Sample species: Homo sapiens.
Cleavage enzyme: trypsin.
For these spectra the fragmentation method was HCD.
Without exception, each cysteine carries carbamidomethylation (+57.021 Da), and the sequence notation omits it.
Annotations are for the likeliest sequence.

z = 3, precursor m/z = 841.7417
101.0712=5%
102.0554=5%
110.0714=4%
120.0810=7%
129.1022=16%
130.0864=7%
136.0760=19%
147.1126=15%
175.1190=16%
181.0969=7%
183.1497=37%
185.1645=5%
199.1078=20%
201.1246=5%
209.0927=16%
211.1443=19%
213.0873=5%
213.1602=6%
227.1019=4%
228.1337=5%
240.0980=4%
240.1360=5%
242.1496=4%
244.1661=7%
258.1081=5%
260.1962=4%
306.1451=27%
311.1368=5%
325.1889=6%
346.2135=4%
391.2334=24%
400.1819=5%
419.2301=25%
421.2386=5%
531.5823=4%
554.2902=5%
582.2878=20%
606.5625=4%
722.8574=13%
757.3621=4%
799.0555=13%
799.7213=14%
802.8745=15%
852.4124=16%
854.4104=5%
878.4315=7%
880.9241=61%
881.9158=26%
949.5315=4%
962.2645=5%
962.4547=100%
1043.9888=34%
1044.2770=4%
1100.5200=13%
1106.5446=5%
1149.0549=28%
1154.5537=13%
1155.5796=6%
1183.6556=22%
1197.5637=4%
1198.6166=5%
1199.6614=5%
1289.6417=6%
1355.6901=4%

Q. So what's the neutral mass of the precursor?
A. In daltons, 2522.203, from (m/z − 1.00728) × 3.

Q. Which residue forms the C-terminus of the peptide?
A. Arginine, symbol R.

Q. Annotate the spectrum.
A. 175.1190 y1, 421.2386 y7++, 722.8574 y12++, 802.8745 y13++, 852.4124 y14++, 880.9241 y15++, 962.4547 y16++, 1043.9888 y17++, 1100.5200 y18++, 1149.0549 y19++, 1197.5637 y20++, 227.1019 b2, 209.0927 b2-H2O, 306.1451 b3-H2O, 419.2301 b4-H2O, 582.2878 b5-H2O, 102.0554 a1, 199.1078 a2, 183.1497 internal-PL-CO, 211.1443 internal-PL, 136.0760 Y immonium

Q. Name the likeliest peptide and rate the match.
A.
1) EPPLYYGVCPVYEDVPARNER (99%)

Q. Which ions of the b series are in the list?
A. b2.

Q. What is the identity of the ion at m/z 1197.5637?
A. The ion observed at m/z 1197.5637 is y20++. It represents the last 20 residues (PPLYYGVCPVYEDVPARNER), charge 2+.